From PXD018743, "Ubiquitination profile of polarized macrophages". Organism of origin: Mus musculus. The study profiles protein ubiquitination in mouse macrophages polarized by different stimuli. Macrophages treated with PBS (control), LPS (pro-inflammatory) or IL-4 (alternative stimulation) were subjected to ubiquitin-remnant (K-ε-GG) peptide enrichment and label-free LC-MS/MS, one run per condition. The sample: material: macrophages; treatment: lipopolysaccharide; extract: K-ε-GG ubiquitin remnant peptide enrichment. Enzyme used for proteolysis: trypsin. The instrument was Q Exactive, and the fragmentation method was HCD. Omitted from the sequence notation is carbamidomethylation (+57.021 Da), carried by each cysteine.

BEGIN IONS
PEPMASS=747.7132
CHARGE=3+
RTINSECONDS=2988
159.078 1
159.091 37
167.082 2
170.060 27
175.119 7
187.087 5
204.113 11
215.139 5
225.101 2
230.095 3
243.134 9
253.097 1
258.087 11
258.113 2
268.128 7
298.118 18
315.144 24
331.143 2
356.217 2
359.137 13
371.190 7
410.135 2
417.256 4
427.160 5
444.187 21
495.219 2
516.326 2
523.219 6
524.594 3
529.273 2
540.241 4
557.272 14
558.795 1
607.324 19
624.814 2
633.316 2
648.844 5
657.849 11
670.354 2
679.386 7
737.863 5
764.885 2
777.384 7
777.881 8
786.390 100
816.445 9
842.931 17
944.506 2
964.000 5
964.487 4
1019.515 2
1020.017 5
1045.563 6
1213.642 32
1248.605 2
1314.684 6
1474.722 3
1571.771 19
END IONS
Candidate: WQEIIPCTPATQHYVK(gg)R 0.99
Chemical formula: C100H153N29O28S
Protein: Heme oxygenase 1 (Hmox1, P14901)
Location: 101-117
Termini: one end was not made by the enzyme
Matched peaks: 786.39 [y12^2] | 159.09 [imm(W)] | 1213.64 [y9] | 315.14 [b2] | 444.19 [b3] | 607.32 [y9^2] | 1571.77 [y12] | 298.12 [b2-NH3] | 842.93 [y13^2] | 557.27 [b4] | 359.14 [int(PCT)] | 657.85 [y10^2] | 243.13 [int(EI)] | 816.45 [y5] | 777.88 [y12-NH3^2] | 175.12 [y1] | 371.19 [int(QEI)] | 679.39 [y4] | 777.38 [y12-H2O^2] | 1314.68 [y10] | 215.14 [int(EI-CO)] | 964.00 [y15^2] | 737.86 [y11^2] | 648.84 [y10-H2O^2] | 427.16 [b3-NH3] | 417.26 [y2] | 540.24 [b4-NH3] | 1474.72 [y11] | 944.51 [y6] | 516.33 [y3] | 1019.52 [y16-NH3^2] | 356.22 [int(EII)] | 529.27 [a4] | 670.35 [b5] | 558.80 [y8^2]